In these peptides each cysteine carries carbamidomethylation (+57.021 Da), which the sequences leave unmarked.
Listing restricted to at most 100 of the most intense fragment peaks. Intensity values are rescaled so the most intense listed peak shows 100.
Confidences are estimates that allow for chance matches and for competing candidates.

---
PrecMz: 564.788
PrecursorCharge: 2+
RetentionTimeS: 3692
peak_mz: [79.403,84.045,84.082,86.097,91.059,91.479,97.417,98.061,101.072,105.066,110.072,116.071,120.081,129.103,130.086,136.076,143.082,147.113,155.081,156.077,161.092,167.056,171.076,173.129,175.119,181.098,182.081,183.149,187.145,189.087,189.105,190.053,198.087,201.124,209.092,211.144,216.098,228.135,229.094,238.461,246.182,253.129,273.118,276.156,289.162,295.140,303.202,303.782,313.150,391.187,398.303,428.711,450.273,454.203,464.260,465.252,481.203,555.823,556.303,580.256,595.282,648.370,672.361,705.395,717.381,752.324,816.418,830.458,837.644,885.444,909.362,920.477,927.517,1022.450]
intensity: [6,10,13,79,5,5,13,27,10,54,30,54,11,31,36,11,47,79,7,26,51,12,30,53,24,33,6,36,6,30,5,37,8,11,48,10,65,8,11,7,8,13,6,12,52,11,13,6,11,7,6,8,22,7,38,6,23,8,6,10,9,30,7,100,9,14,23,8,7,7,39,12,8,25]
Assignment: [Gln->pyro-Glu]-QPSQGPTFGVK
Reliability: 99%
PTMs: cyclisation to pyroglutamate on the N-terminus
Explained intensity: 33%
Protein match: Monofunctional C1-tetrahydrofolate synthase, mitochondrial (MTHFD1L, Q6UB35)
Residues: 454-464
Order taken from the database: Q1-P2, S3-Q4, P6-T7
Fragment assignments: 147.113: y1 | 246.182: y2 | 303.202: y3 | 450.273: y4 | 648.370: y6 | 705.395: y7 | 920.477: y9 | 209.092: b2 | 481.203: b5 | 129.103: y1-H2O | 130.086: y1-NH3 | 816.418: y8-NH3 | 84.045: a1 | 181.098: a2 | 273.118: int. SQG | 295.140: int. PSQ-H2O | 313.150: int. PSQ | 84.082: imm(K-NH3) | 101.072: imm(Q) | 120.081: imm(F)

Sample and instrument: The sample material stems from Homo sapiens. Peptides were generated by digestion with trypsin. Ion dissociation was performed by HCD.